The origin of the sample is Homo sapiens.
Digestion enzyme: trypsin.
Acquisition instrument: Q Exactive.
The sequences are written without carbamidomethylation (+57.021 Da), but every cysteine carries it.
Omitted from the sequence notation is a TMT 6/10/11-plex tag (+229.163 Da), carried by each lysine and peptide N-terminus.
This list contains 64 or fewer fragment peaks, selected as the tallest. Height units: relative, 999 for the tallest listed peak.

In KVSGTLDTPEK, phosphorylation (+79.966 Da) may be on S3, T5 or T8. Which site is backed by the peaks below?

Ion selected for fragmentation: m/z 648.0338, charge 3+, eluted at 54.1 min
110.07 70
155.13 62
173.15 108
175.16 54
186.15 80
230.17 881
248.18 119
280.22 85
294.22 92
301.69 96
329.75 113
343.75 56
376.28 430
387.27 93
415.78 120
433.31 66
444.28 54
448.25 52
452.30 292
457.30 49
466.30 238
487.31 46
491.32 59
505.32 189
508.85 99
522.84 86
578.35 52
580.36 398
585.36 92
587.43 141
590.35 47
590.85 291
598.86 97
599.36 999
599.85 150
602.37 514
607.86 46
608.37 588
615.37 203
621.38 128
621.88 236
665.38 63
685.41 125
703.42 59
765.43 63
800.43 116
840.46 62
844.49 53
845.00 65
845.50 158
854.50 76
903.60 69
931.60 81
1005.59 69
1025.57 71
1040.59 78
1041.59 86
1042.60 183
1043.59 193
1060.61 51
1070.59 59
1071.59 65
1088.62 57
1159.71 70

T8 is the modified position, so the peptide reads KVSGTLDT[Phospho]PEK. It is T8, and not T5, that fits b5 2+ at 466.30, b6 2+ at 522.84 and b7 2+ at 580.36. What is seen for b4 2+ at 415.78, b5 2+ at 466.30 and b7 2+ at 580.36 fits T8 and does not fit S3.

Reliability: very high
Fragment ions: 230.17 cleaved tag, 294.22 b1 2+, 301.69 y3 2+, 343.75 b2 2+, 376.28 y1, 387.27 b3 2+, 415.78 b4 2+, 457.30 b5-H2O 2+, 466.30 b5 2+, 487.31 y2-H2O, 505.32 y2, 522.84 b6 2+, 580.36 b7 2+, 587.43 b1, 602.37 y3, 615.37 precursor-H3PO4 3+, 621.88 b8-H3PO4 2+, 685.41 y4-H3PO4, 800.43 y5-H3PO4, 903.60 a5, 931.60 b5, 1071.59 y8-H3PO4, 1159.71 b7